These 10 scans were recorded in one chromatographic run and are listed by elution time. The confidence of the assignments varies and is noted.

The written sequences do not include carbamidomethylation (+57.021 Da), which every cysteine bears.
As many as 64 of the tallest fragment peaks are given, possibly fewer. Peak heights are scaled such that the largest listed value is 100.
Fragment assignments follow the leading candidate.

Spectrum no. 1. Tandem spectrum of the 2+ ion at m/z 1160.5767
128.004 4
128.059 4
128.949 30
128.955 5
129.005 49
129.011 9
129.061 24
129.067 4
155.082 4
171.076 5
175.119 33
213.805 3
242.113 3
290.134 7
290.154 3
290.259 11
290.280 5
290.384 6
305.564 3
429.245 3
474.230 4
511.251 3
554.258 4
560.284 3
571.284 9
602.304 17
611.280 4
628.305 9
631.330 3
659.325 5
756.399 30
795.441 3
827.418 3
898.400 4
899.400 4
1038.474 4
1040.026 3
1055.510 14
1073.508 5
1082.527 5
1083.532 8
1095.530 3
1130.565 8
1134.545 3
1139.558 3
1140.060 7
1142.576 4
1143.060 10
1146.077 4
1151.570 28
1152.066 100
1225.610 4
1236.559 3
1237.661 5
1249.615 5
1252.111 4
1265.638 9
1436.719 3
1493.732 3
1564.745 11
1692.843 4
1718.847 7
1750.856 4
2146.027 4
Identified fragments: internal AG 129.07, b2 155.08, internal P[+15.9949]G 171.08, y1 175.12, b3 242.11, y4 474.23, y5-NH3 554.26, y5 571.28, b6 602.30, y6-NH3 611.28, y6 628.31, a7 631.33, b7 659.33, y7 756.40, b9 827.42, y21 2+ 1040.03, y10 1055.51, y22 2+ 1083.53, b12 1095.53, b13-H2O 1134.55, parent-H2O 2+ 1151.57, parent-NH3 2+ 1152.07, y12 1225.61, b14 1265.64, y14 1436.72, y15 1493.73, b17 1564.75, b18 1692.84, y18 1718.85, b23 2146.03
Peptide call: GPSGFRGPAGPNGIP[+15.9949]GEKGPP[+15.9949]GER
Confidence: 70%

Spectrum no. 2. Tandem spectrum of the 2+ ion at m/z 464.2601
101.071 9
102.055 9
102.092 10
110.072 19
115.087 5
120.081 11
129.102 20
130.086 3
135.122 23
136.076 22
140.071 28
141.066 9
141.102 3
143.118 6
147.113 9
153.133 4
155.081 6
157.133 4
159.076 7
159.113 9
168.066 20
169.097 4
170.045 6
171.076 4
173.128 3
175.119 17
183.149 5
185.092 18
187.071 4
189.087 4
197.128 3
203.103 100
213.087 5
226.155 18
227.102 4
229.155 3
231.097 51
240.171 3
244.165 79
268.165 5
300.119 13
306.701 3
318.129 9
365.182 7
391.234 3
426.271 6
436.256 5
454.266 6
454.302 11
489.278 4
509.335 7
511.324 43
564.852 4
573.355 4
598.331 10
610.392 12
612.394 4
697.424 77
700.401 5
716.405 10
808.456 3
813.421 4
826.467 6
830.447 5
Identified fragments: Imm-E 102.06, y1-H2O 129.10, y1-NH3 130.09, y1 147.11, internal GP 155.08, a2 203.10, b2-H2O 213.09, y2-H2O 226.16, b2 231.10, y2 244.17, internal GPL 268.17, b3-H2O 300.12, b3 318.13, y4 454.30, y5 511.32, y6 610.39, y7 697.42, y8-H2O 808.46, y8 826.47
Peptide call: TESVGPLPK
Confidence: 99%
Matched intensity: 58%
Source protein: Lumican (Lum, P51885)
Peptide ends: one end was not made by the enzyme

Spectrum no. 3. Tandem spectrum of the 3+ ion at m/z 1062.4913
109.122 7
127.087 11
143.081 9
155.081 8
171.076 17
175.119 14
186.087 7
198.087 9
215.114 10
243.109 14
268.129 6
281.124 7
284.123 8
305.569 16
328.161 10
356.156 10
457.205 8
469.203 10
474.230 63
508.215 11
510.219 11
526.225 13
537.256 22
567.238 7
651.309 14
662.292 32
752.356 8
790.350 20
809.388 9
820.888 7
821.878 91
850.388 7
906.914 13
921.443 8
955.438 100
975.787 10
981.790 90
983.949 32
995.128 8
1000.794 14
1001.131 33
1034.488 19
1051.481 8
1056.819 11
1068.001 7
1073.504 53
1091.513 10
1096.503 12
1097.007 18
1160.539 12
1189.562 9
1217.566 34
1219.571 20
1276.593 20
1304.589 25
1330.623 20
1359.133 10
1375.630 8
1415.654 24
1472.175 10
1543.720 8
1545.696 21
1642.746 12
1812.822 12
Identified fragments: internal GP-CO 127.09, internal GP[+15.9949]-CO 143.08, internal GP 155.08, internal GP[+15.9949] 171.08, y1 175.12, b3 186.09, a4 215.11, b4 243.11, internal P[+15.9949]GP 268.13, internal GP[+15.9949]P[+15.9949] 284.12, a5 328.16, b5 356.16, y4-NH3 457.21, b6 469.20, y4 474.23, b7-H2O 508.22, internal P[+15.9949]P[+15.9949]GPE 510.22, b7 526.23, y10 2+ 537.26, internal P[+15.9949]P[+15.9949]GPEG 567.24, y6 662.29, y7 790.35, b20 2+ 820.89, y17 2+ 821.88, y18 2+ 850.39, y19 2+ 906.91, y20 2+ 955.44, y21 2+ 983.95, y33 3+ 1000.79, y33 3+ 13C 1001.13, b13 1051.48, parent-NH3 3+ 1056.82, y23 2+ 1068.00, y10 1073.50, y24 2+ 1096.50, y24 2+ 13C 1097.01, y11 1160.54, b29-H2O 2+ 1189.56, y12 1217.57, b15 1219.57, b16 1276.59, y13 1304.59, y29 2+ 1330.62, y30 2+ 1359.13, y14 1375.63, y31 2+ 1415.65, y32 2+ 1472.18, b19 1543.72, y16 1545.70, y17 1642.75, y19 1812.82
Peptide call: GGAGP[+15.9949]P[+15.9949]GPEGGKGPAGPP[+15.9949]GPP[+15.9949]GASGSP[+15.9949]GLQGMP[+15.9949]GER
Confidence: 75%

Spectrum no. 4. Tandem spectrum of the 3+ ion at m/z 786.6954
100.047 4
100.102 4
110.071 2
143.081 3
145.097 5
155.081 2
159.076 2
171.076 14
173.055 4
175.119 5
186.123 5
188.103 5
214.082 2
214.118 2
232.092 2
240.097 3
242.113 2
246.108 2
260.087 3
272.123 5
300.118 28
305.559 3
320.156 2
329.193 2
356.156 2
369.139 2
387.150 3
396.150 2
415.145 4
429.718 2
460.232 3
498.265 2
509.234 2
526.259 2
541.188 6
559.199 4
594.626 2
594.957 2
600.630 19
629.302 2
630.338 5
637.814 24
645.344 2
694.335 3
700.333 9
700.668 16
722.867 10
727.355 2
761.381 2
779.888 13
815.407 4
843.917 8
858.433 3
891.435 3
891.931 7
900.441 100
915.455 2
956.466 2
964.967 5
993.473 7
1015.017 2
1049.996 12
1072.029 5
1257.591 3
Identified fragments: internal AA 143.08, internal GP 155.08, internal P[+15.9949]G 171.08, b2 173.06, y1 175.12, a3 232.09, internal P[+15.9949]GA 242.11, b3 260.09, internal P[+15.9949]GE 300.12, internal P[+15.9949]GAN 356.16, internal SP[+15.9949]GE 387.15, internal P[+15.9949]GANGL 526.26, b6-H2O 541.19, b6 559.20, y13-NH3 2+ 629.30, y13 2+ 637.81, y22 3+ 700.33, y22 3+ 13C 700.67, y15 2+ 722.87, y16 2+ 779.89, y17 2+ 815.41, y18 2+ 843.92, y19-H2O 2+ 891.44, y19-NH3 2+ 891.93, y19 2+ 900.44, y20 2+ 964.97, y21 2+ 993.47, y22 2+ 1050.00, y13-NH3 1257.59
Peptide call: DGSP[+15.9949]GEP[+15.9949]GANGLP[+15.9949]GAAGERGPSGFR
Confidence: 35%

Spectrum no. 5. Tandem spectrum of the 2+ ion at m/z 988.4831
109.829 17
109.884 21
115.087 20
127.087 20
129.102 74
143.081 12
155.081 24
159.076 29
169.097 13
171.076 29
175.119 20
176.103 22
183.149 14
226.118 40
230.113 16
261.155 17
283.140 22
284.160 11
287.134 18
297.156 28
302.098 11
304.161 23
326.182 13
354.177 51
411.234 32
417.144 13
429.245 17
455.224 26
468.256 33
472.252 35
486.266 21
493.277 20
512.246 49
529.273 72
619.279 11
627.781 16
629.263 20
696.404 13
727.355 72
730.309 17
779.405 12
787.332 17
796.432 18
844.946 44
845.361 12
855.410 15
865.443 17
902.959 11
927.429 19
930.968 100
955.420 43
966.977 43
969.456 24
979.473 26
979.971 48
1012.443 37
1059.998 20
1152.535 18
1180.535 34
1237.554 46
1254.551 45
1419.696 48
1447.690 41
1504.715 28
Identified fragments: y1-NH3 159.08, y1 176.10, internal GPA 226.12, y2-NH3 230.11, internal GPAG 283.14, y3-NH3 287.13, internal AGPA 297.16, y3 304.16, y5-NH3 455.22, y5 472.25, internal PAGPIG 493.28, y6-NH3 512.25, y6 529.27, b14 2+ 619.28, b6 629.26, b7 730.31, y9-NH3 779.41, b8 787.33, y9 796.43, a10 927.43, b10 955.42, parent-H2O 2+ 979.47, parent-NH3 2+ 979.97, b11 1012.44, a13 1152.54, b13 1180.54, b14 1237.55, a16 1419.70, b16 1447.69, b17 1504.72
Peptide call: NGDRGETGPAGPAGPIGPAGAR[+0.9840]
Confidence: 90%
Matched intensity: 49%
Source protein: Collagen alpha-1(I) chain (Col1a1, P11087)

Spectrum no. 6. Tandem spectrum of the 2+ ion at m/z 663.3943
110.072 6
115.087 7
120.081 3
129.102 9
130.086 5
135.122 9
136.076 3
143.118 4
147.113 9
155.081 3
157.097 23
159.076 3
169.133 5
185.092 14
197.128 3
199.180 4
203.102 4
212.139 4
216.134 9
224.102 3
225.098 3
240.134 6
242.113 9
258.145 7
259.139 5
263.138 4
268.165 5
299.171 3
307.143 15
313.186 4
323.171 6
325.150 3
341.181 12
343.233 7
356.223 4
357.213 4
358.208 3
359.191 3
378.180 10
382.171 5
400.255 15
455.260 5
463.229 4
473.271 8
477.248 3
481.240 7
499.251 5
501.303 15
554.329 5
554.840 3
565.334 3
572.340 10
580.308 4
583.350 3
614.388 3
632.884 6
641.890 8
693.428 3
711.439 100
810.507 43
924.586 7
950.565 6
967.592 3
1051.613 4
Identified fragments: a2 129.10, y1-NH3 130.09, y1 147.11, internal GP 155.08, b2 157.10, internal GT 159.08, internal VP-CO 169.13, internal TT-H2O 185.09, internal VP 197.13, internal TT 203.10, b3-H2O 240.13, b3 258.15, internal TR[+0.9840] 259.14, b6-H2O 2+ 299.17, b4-H2O 341.18, y3 343.23, y7 2+ 356.22, internal TR[+0.9840]V 358.21, b4 359.19, y4 400.26, internal TR[+0.9840]VP 455.26, b5-NH3 499.25, y5 501.30, internal PLTGPV 565.33, y6 614.39, y7-H2O 693.43, y7 711.44, y8 810.51, y9-NH3 950.57, y9 967.59, y10-NH3 1051.61
Peptide call: VGTTR[+0.9840]VPLTGPVK
Confidence: 90%
Matched intensity: 64%
Source protein: Sarcoplasmic/endoplasmic reticulum calcium ATPase 1 (Atp2a1, Q8R429)

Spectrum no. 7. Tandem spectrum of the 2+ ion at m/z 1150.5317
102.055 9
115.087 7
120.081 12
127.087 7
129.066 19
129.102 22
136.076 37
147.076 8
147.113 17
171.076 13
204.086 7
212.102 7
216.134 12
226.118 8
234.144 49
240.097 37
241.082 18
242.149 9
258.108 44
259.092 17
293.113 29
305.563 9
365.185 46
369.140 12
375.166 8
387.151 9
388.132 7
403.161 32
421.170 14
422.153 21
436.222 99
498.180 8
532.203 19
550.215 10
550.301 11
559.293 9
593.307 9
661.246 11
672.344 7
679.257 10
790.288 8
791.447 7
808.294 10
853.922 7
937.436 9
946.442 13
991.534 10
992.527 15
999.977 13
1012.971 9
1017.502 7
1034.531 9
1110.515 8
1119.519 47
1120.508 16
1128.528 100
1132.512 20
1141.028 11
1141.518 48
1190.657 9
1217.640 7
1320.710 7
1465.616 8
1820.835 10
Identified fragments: a1 102.06, y1-H2O 129.10, Imm-Y 136.08, y1 147.11, y2-H2O 216.13, y2 234.14, b2-H2O 240.10, b2-NH3 241.08, b2 258.11, internal EE 259.09, internal YE 293.11, y3 365.19, internal EEQ-H2O 369.14, internal EEQ 387.15, internal EEE 388.13, b3-H2O 403.16, b3 421.17, internal YEE 422.15, y4 436.22, b4-H2O 532.20, b4 550.22, b5-H2O 661.25, b5 679.26, b6-H2O 790.29, b6 808.29, y9-NH3 1017.50, y9 1034.53
Peptide call: EQYEEEQEAKAELQ[+0.9840]RAMSK selected as M+2
Confidence: 90%
Matched intensity: 54%

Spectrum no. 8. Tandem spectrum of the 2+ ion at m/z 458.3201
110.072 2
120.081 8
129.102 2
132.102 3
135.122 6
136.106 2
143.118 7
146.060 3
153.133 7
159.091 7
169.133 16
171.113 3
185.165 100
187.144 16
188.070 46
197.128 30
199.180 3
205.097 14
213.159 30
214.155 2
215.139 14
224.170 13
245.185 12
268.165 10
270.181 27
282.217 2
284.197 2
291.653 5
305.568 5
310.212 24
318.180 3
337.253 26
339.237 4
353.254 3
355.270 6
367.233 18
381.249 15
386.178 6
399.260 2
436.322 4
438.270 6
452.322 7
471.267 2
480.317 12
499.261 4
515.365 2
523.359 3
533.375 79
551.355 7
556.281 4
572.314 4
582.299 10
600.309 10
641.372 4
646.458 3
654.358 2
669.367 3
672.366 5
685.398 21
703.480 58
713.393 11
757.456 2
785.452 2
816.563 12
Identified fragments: y1-H2O 135.12, y1-NH3 136.11, internal LG-CO 143.12, y1 153.13, internal PV-CO 169.13, internal LG 171.11, a2 185.17, internal PV 197.13, b2 213.16, y2 224.17, internal GIP 268.17, b3 270.18, internal LGI 284.20, internal IPV 310.21, y3 337.25, internal GIPV 367.23, internal LGIP 381.25, y4 436.32, a5 452.32, b5 480.32, y5 533.38, y6 646.46, y7 703.48, y8 816.56
Peptide call: VLGIPVIAK[+6.0201]
Confidence: 99%
Matched intensity: 65%
Source protein: Titin (Ttn, A2ASS6)

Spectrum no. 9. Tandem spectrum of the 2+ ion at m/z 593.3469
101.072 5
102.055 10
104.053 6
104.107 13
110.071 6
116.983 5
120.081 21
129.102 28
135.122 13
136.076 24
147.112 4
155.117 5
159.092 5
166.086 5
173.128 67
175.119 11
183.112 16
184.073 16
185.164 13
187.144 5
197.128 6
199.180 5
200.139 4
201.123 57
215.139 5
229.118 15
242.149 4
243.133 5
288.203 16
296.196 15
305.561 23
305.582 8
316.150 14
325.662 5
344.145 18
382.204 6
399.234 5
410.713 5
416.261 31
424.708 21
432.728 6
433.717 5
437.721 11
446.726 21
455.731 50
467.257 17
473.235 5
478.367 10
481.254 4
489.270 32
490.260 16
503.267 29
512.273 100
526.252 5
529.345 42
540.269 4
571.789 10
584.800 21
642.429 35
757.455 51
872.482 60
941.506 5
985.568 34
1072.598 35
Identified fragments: Imm-Q 101.07, a2 173.13, b2-H2O 183.11, b2 201.12, internal LD 229.12, internal LQ 242.15, y2 288.20, b3-H2O 296.20, internal SLD 316.15, internal LDD 344.15, y3-NH3 399.23, y3 416.26, b5-H2O 526.25, y4 529.35, y5 642.43, y6 757.46, y7 872.48, y8 985.57, y9 1072.60
Peptide call: LSLDDLLQRL
Confidence: 99%
Matched intensity: 45%
Source protein: Multifunctional protein CAD (Cad, B2RQC6)
Peptide ends: one end was not made by the enzyme

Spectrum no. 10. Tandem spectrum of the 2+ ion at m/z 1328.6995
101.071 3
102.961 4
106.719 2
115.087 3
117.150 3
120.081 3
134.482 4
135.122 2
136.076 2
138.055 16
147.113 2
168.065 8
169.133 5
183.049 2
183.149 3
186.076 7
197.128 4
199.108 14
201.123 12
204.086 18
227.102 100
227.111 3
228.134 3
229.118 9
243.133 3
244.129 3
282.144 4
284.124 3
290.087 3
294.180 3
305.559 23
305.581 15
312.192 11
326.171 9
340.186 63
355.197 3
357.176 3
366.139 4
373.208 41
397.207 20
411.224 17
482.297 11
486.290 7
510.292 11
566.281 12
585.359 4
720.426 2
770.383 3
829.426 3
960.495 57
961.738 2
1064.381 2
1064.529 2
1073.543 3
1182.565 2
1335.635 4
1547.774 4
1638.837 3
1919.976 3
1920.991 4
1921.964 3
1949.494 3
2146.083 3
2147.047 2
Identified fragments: y1 147.11, internal PPS 282.14, internal VPE 326.17, internal PEI 340.19, y3-H2O 355.20, y3 373.21, b4 397.21, a5 482.30, y4 486.29, b5 510.29, internal PEIPE 566.28, y5 585.36, y7 829.43, y17 2+ 960.50, y19-H2O 2+ 1064.53, y19 2+ 1073.54, y14 1638.84, y17 1919.98, y17 13C 1920.99, y19 2146.08
Peptide call: AVPEIPEPPSPEDLEIIEDVLPEK selected as M+1
Confidence: 90%
Matched intensity: 43%
Source protein: Titin (Ttn, A2ASS6)

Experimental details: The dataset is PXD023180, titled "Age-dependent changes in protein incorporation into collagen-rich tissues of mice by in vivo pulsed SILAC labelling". The material is from Mus musculus. Male mice were fed a heavy-lysine SILAC diet for 3-week pulses at different ages (weaning to 7 weeks, with or without a 3-week light chase; 12–15 weeks; 42–45 weeks). The study measured new protein incorporation into cartilage, bone, skin and plasma to follow proteome turnover during skeletal growth and ageing. Sample details: treatment: pulsed SILAC heavy lysine diet. The protein sample was treated with trypsin for digestion. Ion dissociation was performed by HCD.